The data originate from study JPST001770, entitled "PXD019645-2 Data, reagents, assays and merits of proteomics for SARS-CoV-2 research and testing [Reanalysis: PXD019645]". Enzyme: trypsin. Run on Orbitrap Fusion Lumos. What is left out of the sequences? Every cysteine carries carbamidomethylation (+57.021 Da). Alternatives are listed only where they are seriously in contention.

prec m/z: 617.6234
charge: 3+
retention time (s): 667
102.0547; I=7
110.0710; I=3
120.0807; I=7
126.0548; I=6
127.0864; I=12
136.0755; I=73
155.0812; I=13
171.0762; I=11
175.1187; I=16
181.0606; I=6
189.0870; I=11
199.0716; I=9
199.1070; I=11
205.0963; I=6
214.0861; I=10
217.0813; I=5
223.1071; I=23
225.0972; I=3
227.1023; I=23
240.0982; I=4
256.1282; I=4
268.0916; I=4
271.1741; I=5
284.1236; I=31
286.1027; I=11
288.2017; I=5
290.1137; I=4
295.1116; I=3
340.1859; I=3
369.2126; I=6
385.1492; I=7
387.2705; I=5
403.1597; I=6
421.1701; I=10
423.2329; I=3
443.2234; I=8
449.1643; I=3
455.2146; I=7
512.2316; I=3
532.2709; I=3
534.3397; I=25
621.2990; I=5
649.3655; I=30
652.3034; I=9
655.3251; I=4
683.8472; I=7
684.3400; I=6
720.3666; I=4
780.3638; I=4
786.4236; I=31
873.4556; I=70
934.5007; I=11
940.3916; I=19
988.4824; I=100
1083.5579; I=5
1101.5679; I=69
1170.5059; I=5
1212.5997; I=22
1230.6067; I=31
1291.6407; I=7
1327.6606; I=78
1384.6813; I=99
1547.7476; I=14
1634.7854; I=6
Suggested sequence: ESSYGPEIDSHDFVLR, 0.99
Theoretical neutral mass: 1849.8483 Da
Precursor mass error: +0.1 ppm
Intensity explained: 81%
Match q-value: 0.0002
Order not shown by the fragments: E1-S2
Peak annotations: 175.12 y1 | 288.20 y2 | 387.27 y3 | 534.34 y4 | 649.37 y5 | 786.42 y6 | 873.46 y7 | 988.48 y8 | 1101.57 y9 | 1230.61 y10 | 1327.66 y11 | 1384.68 y12 | 1547.75 y13 | 1634.79 y14 | 217.08 b2 | 271.17 y2-17 | 1083.56 y9-18 | 1212.60 y10-18 | 655.33 y11-18^2 | 199.07 b2-18 | 286.10 b3-18 | 449.16 b4-18 | 102.05 a1 | 189.09 a2 | 127.09 int GP-28 | 155.08 int GP | 199.11 int PE-28 | 225.10 int SH | 227.10 int PE | 284.12 int GPE | 340.19 int PEI | 455.21 int PEID | 110.07 H immonium | 120.08 F immonium | 136.08 Y immonium